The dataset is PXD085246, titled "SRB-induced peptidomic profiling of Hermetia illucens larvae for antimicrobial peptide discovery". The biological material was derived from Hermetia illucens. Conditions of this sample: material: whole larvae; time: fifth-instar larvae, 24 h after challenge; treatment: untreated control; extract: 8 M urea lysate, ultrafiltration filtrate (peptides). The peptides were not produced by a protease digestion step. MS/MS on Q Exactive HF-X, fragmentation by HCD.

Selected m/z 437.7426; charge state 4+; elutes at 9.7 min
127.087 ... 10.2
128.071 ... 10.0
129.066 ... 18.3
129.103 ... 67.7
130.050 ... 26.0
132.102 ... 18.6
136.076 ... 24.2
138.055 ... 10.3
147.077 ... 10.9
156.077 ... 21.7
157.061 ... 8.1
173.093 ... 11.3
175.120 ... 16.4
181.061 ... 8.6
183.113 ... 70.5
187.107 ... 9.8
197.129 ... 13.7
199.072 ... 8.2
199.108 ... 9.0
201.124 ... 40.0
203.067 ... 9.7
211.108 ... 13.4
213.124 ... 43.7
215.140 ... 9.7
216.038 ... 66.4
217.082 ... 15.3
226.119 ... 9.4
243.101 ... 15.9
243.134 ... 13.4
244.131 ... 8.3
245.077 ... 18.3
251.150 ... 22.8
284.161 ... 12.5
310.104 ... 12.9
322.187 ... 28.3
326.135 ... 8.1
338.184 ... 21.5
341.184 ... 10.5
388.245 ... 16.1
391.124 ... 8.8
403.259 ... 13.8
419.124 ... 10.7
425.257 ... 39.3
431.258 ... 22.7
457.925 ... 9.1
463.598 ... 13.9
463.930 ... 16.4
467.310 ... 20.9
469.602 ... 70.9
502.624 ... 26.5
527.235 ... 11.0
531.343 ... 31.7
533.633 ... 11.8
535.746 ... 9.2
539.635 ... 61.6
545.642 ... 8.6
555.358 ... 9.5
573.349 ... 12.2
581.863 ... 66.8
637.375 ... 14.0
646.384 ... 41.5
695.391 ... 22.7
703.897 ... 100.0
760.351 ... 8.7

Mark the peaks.
ion	m/z
y1	175.12
b2	243.10
y2	322.19
y9+++	388.25
y6++	403.26
y10+++	431.26
y7++	467.31
y11+++	469.60
y12+++	502.62
y8++	531.34
y13+++	545.64
y9-NH3++	573.35
y9++	581.86
y10-H2O++	637.38
y10++	646.38
y11-NH3++	695.39
y11++	703.90

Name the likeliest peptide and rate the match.
(+42.01)-AEVDETQKKKRAFR (prob. 99%)

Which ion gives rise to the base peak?
mz=703.897; ion=y11++; description=the last 11 residues (DETQKKKRAFR), charge 2+